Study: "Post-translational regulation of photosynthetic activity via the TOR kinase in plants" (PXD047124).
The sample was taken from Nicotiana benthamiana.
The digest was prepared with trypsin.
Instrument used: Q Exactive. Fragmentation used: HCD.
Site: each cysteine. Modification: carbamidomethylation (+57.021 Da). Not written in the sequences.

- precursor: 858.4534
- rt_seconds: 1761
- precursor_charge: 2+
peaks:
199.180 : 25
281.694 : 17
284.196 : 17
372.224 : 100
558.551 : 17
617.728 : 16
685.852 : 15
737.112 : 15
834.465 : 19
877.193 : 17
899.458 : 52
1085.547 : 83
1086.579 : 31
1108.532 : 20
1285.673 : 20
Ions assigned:
| m/z | ion |
|---|---|
| 372.22 | y4+ |
| 899.46 | y10+ |
| 1085.55 | y12+ +SV |
| 1285.67 | y14+ +SL |
| 284.20 | b3+ +ILG |
| 199.18 | a2+ |
Sequences that fit:
1. ILGM(ox)SLSVNAEGGVPGAK	90%
Modified residues: oxidation on M4
Share of listed intensity explained: 64%
Bond coverage: 5 of 17
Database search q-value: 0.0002